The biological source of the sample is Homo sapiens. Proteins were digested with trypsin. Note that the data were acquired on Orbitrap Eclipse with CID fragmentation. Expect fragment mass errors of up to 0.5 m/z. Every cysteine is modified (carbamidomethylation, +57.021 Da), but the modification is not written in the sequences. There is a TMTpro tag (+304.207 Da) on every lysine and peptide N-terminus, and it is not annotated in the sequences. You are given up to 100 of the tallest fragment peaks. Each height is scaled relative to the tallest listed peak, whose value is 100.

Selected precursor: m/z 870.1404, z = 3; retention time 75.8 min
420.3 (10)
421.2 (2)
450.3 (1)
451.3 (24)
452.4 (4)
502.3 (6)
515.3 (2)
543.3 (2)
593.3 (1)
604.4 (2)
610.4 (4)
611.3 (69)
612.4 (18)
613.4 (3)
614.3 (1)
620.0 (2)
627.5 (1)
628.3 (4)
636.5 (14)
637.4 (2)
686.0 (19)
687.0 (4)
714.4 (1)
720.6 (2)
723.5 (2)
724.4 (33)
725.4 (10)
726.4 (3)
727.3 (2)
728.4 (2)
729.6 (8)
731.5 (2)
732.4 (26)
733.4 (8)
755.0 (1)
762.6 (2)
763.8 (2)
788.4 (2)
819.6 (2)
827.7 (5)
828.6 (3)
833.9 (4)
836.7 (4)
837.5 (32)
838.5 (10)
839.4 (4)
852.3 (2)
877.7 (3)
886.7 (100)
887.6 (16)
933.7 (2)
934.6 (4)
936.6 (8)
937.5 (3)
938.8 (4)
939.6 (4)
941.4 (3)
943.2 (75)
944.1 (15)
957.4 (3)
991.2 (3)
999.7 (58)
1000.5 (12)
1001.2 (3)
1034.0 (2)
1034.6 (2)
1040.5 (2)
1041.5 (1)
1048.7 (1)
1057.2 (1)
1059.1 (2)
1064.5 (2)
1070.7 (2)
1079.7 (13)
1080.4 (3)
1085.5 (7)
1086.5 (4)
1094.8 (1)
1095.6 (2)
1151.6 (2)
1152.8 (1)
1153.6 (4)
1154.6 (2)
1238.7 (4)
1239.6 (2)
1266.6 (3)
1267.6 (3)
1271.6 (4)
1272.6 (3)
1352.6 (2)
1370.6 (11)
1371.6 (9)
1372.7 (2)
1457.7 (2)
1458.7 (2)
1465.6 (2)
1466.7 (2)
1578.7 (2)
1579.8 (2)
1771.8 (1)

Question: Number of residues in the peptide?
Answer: The peptide is 17 residues long.

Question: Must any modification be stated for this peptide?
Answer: The answer is no.

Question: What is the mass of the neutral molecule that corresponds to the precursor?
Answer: Using (m/z − 1.00728) × 3, the mass is 2607.399 Da.

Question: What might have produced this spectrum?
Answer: DPSQPQQWVSSQVLLCK - high

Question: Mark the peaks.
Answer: 451.3 = y1, 611.3 = y2, 724.4 = y3, 837.5 = y4, 936.6 = y5, 1151.6 = y7, 1238.7 = y8, 620.0 = y8 2+, 420.3 = b1, 604.4 = b3, 732.4 = b4, 957.4 = b6, 1085.5 = b7, 1271.6 = b8, 636.5 = b8 2+, 1370.6 = b9, 686.0 = b9 2+, 729.6 = b10 2+, 886.7 = b13 2+, 943.2 = b14 2+, 999.7 = b15 2+, 1079.7 = b16 2+, 1070.7 = b16-H2O 2+, 421.2 = b1 isotope, 452.4 = y1 isotope, 612.4 = y2 isotope, 725.4 = y3 isotope, 733.4 = b4 isotope, 838.5 = y4 isotope, 937.5 = y5 isotope, 1086.5 = b7 isotope, 1152.8 = y7 isotope, 1239.6 = y8 isotope, 1272.6 = b8 isotope, 1371.6 = b9 isotope